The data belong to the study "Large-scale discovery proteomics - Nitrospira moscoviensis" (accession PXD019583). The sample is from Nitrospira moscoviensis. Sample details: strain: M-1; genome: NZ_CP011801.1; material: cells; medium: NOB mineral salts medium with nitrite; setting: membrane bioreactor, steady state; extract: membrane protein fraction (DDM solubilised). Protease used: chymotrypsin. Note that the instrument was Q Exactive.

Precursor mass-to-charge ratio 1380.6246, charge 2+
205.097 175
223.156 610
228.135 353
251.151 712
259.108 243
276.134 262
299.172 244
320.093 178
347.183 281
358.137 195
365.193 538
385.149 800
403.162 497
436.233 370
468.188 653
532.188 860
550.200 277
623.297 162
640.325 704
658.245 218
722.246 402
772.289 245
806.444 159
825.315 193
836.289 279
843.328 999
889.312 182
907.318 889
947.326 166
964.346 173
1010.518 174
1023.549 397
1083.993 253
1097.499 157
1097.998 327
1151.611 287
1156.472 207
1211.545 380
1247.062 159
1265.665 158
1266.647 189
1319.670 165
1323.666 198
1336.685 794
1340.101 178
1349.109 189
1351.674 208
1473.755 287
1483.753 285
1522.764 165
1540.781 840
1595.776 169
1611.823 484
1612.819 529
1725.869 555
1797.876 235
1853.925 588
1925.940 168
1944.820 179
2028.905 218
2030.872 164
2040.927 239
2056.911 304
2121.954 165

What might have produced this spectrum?
(-17.03)-QFGSM(+15.99)GDNAGANAGFGQQRNLHINAW [99%]

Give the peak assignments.
205.097: y1
223.156: int LH-CO
228.135: int NL
251.151: int LH
259.108: b2
276.134: y2
299.172: int INA
320.093: int M(+15.99)GD
358.137: int GDNA
365.193: int NLH
385.149: b4-H2O
403.162: b4
436.233: int HINA
532.188: b5-H2O
550.200: b5
623.297: y5-NH3
640.325: y5
658.245: b7-CH4SO
722.246: b7
772.289: b8-CH4SO
836.289: b8
843.328: b9-CH4SO
889.312: b9-H2O
907.318: b9
947.326: b10-NH3
964.346: b10
1023.549: y8
1097.499: y21-NH3^2
1097.998: y21-NH3^2 isotope
1151.611: y9
1156.472: b13-CH4SO
1319.670: y11-NH3
1336.685: y11
1483.753: y12
1540.781: y13
1611.823: y14
1612.819: y14 isotope
1725.869: y15
1853.925: y17